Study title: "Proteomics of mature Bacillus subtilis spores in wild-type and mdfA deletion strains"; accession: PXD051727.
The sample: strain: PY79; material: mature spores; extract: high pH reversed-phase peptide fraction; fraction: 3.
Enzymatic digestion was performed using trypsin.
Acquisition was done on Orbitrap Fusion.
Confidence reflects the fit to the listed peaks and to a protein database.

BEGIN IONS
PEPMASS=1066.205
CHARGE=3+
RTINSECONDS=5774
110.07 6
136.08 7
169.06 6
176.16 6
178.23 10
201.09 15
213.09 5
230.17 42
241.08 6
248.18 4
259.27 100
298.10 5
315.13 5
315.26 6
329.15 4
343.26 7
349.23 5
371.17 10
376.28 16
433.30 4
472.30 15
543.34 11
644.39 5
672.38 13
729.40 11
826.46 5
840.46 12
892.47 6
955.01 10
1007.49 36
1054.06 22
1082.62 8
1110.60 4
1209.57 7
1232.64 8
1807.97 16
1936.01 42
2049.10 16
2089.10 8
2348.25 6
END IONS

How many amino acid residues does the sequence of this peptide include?
24 residues in total.

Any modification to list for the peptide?
Yes, this peptide carries a TMT 6/10/11-plex tag on the N-terminus, oxidation on W8 and a TMT 6/10/11-plex tag on K10.

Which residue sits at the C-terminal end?
A (alanine).

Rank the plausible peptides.
* [TMT6plex]-LEAEGYDW[Oxidation]IK[TMT6plex]QELGIEDETVGQEA [0.90]

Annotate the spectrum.
- 136.08: imm. Y
- 201.09: y2-H2O
- 230.17: intact tag
- 315.13: int GQE
- 315.26: a1
- 329.15: y3-H2O
- 343.26: b1
- 472.30: b2
- 543.34: b3
- 644.39: a4
- 672.38: b4
- 729.40: b5
- 840.46: b10^2
- 892.47: b6
- 1007.49: b7
- 1054.06: b14^2
- 1110.60: b15^2
- 1209.57: b8
- 1232.64: b17^2
- 1807.97: b11
- 2089.10: b14-H2O